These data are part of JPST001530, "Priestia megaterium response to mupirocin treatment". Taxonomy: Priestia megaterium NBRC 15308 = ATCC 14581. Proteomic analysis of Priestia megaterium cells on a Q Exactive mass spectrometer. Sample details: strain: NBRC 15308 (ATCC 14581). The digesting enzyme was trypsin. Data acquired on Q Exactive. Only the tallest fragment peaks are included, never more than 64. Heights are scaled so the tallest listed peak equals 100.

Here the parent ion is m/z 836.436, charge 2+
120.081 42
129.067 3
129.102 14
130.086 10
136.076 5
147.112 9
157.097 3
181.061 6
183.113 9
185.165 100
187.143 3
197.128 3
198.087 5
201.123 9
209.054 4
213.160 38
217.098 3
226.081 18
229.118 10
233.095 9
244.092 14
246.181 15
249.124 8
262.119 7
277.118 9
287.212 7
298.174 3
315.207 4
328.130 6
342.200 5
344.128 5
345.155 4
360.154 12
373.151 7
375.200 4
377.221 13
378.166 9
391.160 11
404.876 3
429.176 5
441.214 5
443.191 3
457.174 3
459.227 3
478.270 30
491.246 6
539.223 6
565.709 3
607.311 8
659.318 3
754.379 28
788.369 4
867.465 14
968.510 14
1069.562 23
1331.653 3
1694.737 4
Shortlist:
1. LVENFTTIFETMVK	99%
Formula: C77H122N16O23S; Species: Priestia megaterium; Precursor neutral mass: 1670.857 Da; Order not shown by the fragments: L1-V2, N4-F5
Identified fragments: 120.081: imm(F), 129.102: y1-H2O, 130.086: y1-NH3, 147.112: y1, 185.165: a2, 201.123: int(VE-CO), 213.160: b2, 226.081: int(EN-H2O), 229.118: int(VE), 233.095: int(TM), 244.092: int(EN), 246.181: y2, 249.124: int(FT), 262.119: int(NF), 277.118: int(FE), 342.200: b3, 360.154: int(FET-H2O), 373.151: int(ENF-H2O), 377.221: y3, 378.166: int(FET), 391.160: int(ENF), 478.270: y4, 491.246: int(TIFE), 607.311: y5, 754.379: y6, 867.465: y7, 968.510: y8, 1069.562: y9